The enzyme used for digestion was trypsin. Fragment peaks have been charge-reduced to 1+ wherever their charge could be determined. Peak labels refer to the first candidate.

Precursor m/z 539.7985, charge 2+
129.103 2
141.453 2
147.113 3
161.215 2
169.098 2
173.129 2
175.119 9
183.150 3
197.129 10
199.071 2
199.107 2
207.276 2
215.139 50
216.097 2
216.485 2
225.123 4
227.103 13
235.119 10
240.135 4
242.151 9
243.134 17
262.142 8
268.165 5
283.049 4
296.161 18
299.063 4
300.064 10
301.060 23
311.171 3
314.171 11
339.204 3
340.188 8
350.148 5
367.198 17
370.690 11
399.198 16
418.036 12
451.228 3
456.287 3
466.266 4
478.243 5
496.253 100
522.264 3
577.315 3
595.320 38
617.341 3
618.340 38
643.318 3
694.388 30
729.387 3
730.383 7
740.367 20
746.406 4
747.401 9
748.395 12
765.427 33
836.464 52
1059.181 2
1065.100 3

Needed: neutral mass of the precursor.
A neutral mass of 1077.582 Da follows from (m/z − 1.00728) × 2.

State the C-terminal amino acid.
Lysine (K).

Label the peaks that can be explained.
147.113 -> y1, 262.142 -> y2, 399.198 -> y3, 496.253 -> y4, 595.320 -> y5, 694.388 -> y6, 765.427 -> y7, 836.464 -> y8, 243.134 -> b2, 314.171 -> b3, 129.103 -> y1-H2O, 478.243 -> y4-H2O, 577.315 -> y5-H2O, 748.395 -> y7-NH3, 225.123 -> b2-H2O, 296.161 -> b3-H2O, 367.198 -> b4-H2O, 466.266 -> b5-H2O, 215.139 -> a2, 197.129 -> internal-VP, 235.119 -> internal-PH, 242.151 -> internal-AAV, 350.148 -> internal-PHD

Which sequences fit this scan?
{"ELAAVVPHDK": "firm, 99%"}

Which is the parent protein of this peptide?
Protein N-terminal asparagine amidohydrolase isoform X1 (LOC118272365, A0A9R0EF71, Spodoptera frugiperda), residues 73 to 82 (not unique: other genes encoding it, 1).

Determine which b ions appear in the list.
b2 and b3.